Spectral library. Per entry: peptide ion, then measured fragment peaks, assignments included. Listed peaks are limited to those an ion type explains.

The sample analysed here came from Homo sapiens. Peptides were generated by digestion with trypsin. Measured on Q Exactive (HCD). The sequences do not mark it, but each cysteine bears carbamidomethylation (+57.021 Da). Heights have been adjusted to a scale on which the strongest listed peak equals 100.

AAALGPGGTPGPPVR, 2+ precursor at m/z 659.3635
143.081	28	b2
158.092	20	y1-NH3
175.118	100	y1
186.123	74	a3
214.118	38	b3
419.224	26	y9^2+
496.272	18	y11^2+
622.368	35	y6
934.506	55	y10
991.532	42	y11
Match confidence: 99%